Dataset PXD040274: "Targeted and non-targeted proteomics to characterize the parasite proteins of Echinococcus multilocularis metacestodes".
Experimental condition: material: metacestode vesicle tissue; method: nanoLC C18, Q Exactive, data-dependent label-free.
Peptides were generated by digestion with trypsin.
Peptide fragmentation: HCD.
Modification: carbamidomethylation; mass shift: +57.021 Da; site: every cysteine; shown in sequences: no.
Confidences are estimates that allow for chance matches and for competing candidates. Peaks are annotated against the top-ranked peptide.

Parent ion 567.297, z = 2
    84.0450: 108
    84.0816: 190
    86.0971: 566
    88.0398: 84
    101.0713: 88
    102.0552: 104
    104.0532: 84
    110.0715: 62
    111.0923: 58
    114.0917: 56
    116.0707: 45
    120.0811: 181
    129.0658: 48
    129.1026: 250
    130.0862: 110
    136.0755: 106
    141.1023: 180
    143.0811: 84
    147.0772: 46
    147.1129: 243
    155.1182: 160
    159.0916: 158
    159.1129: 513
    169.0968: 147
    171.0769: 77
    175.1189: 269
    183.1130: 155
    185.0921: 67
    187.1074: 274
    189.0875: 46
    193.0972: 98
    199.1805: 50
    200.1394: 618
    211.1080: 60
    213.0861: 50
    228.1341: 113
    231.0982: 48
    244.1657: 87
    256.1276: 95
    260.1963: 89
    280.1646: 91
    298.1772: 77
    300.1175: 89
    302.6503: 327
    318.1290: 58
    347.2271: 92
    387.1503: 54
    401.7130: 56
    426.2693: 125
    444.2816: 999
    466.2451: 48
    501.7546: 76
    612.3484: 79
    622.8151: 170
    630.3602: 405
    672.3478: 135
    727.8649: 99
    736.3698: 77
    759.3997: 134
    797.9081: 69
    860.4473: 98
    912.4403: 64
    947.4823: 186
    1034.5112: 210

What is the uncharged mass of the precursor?
(m/z − 1.00728) × 2 = 1132.579 Da.

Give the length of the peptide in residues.
Number of residues: 10.

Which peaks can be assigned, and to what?
84.0450 is Imm-E-H2O, 84.0816 is Imm-K-NH3, 86.0971 is Imm-L/I, 102.0552 is Imm-E, 129.1026 is y(1)-H2O, 130.0862 is y(1)-NH3, 147.1129 is y(1), 159.0916 is Imm-W, 159.1129 is a(2), 169.0968 is b(2)-H2O, 171.0769 is internal ST-H2O, 185.0921 is internal PS, 187.1074 is b(2), 189.0875 is internal ST, 213.0861 is internal TE-H2O, 231.0982 is internal TE, 256.1276 is b(3)-H2O, 260.1963 is y(2), 280.1646 is internal PSL-H2O, 298.1772 is internal PSL, 300.1175 is internal STE-H2O, 318.1290 is internal STE, 347.2271 is y(3), 426.2693 is y(4)-H2O, 444.2816 is y(4), 612.3484 is y(5)-H2O, 630.3602 is y(5), 759.3997 is y(6), 860.4473 is y(7), 947.4823 is y(8), 1034.5112 is y(9)

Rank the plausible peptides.
* VSSTEWPSLK, probability 99%

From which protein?
Prostaglandin H2 D isomerase (EmuJ_000459050, A0A068Y500), residues 40 to 49.